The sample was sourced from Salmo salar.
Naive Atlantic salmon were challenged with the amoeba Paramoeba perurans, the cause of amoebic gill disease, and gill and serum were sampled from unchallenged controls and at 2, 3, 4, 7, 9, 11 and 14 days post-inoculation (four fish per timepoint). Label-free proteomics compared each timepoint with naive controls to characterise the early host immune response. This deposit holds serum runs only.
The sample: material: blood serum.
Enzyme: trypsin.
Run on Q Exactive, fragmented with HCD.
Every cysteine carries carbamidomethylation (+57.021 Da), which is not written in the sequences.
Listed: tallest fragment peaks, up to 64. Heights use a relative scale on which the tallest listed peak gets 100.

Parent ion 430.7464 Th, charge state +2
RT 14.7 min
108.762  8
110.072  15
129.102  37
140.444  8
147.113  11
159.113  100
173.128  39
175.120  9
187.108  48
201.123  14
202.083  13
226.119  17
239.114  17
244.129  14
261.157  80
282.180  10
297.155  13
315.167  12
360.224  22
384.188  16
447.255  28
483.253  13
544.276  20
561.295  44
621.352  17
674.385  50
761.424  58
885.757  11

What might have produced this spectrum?
VSLNSVNK (0.99)

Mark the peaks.
159.113: a2 | 261.157: y2 | 761.424: y7 | 674.385: y6 | 187.108: b2 | 561.295: y5 | 173.128: int. SL-CO | 129.102: y1-H2O | 447.255: y4 | 360.224: y3 | 544.276: y5-NH3 | 201.123: int. SL | 244.129: y2-NH3 | 297.155: int. SLN-H2O | 202.083: int. NS | 483.253: b5-H2O | 315.167: int. SLN | 147.113: y1 | 282.180: b3-H2O

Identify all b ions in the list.
b2.

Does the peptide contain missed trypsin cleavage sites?
The peptide contains none.

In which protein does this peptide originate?
LOW QUALITY PROTEIN: complement C3 (LOC106586139, A0A1S3PMF1), residues 74 to 81.